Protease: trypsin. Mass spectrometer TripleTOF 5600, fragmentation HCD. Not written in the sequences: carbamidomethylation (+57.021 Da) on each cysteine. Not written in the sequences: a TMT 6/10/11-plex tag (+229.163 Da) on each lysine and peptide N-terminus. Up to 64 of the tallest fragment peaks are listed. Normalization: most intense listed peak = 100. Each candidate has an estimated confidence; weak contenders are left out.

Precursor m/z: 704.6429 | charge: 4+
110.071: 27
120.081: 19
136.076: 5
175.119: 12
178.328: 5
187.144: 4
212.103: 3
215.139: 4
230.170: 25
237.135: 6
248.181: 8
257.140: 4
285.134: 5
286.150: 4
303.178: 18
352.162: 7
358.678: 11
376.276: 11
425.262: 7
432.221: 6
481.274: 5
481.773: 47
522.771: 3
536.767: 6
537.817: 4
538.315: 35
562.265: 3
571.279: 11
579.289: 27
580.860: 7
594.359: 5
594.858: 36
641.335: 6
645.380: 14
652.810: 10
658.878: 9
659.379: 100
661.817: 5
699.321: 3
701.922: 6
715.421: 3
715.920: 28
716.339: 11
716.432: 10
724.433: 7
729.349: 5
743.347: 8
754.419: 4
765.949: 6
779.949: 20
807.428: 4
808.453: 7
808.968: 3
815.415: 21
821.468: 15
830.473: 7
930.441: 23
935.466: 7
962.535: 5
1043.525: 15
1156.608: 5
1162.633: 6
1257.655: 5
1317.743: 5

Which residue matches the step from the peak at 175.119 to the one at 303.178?
The gap is 128.059, which matches glutamine (Q), residue mass 128.059.

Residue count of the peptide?
19 residues long.

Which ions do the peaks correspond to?
y(1) +R = 175.119, y(2) +Q = 303.178, y(3) +E = 432.221, y(4) +F = 579.289, y(5) 2+ +H = 358.678, y(6) +V = 815.415, y(7) +D = 930.441, y(8) +I = 1043.525, y(9) +L = 1156.608, y(10) +T = 1257.655, b(4) = 962.535, b(4) 2+ = 481.773, b(5) 2+ +L = 538.315, b(6) 2+ +L = 594.858, b(7) +E = 1317.743, b(7) 2+ = 659.379, b(8) 2+ +L = 715.920, b(9) 2+ +Q = 779.949, b(10) 2+ +T = 830.473, y(2)-NH3 = 286.150, y(4)-NH3 = 562.265, y(5)-NH3 = 699.321, b(10)-H2O 2+ = 821.468, TL-CO internal = 187.144, TL internal = 215.139, VH internal = 237.135, HF-CO internal = 257.140, HF internal = 285.134, DVH internal = 352.162, EKDL internal = 715.421, imm H = 110.071, imm F = 120.081, cleaved tag = 230.170

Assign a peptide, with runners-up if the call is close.
MEKDLLELQTLIDVHFEQR (0.99)
Another precursor seems to contribute: LQEGYDHSYYFIATFITDHIR (4+, m/z 705.36): y(3) = 425.262, y(5) = 641.335, y(6) = 754.419, b(6) = 935.466